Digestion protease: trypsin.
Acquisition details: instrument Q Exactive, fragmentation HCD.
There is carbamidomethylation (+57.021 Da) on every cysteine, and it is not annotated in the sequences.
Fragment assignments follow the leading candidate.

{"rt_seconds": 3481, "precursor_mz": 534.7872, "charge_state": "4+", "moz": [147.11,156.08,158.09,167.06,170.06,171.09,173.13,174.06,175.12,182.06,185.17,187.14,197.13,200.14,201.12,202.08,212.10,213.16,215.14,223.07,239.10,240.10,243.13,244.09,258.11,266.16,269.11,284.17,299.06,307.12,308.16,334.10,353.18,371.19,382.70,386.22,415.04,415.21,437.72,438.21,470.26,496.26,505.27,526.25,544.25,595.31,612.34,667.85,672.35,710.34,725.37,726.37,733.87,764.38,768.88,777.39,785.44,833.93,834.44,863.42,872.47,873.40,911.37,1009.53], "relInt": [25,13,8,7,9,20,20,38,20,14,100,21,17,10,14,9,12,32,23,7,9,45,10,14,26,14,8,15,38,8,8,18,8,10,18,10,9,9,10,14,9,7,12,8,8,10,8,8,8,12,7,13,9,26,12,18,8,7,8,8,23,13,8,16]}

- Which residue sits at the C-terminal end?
  Lysine [K].

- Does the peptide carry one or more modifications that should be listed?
  No modification to report.

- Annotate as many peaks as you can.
  147.11: y1
185.17: a2
213.16: b2
266.16: y2-H2O
284.17: y2
353.18: int IEQ-H2O
371.19: int IEQ
415.21: y3
470.26: b4
496.26: y8-H2O^2+
505.27: y8^2+
526.25: y4-H2O
544.25: y4
612.34: y10^2+
667.85: y11-H2O^2+
672.35: y5
725.37: y12-NH3^2+
733.87: y12^2+
768.88: y13-NH3^2+
777.39: y13^2+
785.44: y6
833.93: y14^2+
834.44: y14^2+ 13C
872.47: y7
1009.53: y8

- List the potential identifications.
  #1 VIEQLSNETLHSLKEMHK (prob. 99%)

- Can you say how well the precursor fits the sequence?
  The m/z calculates to 534.7834, so the error is +7.1 ppm.

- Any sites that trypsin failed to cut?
  Cleavage did not occur after K14; the total is 1.

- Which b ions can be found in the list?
  b2 and b4.

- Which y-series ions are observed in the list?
  y1, y2, y3, y4, y5, y6, y7, y8, y10, y12, y13 and y14.